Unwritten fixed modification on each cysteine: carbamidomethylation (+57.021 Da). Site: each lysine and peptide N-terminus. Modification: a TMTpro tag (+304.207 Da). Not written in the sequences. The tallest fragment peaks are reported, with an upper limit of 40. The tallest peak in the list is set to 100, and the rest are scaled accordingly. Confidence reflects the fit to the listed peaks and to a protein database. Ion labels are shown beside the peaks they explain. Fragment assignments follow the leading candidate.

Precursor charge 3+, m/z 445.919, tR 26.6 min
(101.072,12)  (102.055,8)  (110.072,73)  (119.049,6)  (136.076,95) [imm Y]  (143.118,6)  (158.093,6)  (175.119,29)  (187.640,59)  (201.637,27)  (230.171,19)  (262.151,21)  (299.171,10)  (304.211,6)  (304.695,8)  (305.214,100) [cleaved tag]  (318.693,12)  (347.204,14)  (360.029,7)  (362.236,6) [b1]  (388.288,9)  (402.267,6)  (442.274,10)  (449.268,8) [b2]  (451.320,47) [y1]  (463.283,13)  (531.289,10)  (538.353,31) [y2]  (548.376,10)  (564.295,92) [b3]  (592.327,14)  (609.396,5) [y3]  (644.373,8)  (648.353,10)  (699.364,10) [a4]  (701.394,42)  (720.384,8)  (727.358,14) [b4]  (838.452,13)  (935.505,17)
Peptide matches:
1. GSDYASK, confident
PTMs: only the fixed ones
Share of listed intensity explained: 46%
Bonds covered: 6 of 6
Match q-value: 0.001

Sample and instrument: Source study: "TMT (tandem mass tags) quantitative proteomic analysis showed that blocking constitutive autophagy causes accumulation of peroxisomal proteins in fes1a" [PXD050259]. The specimen is from Arabidopsis thaliana. The peptides come from proteins digested with trypsin. Spectra were acquired by HCD fragmentation; the instrument was Q Exactive HF.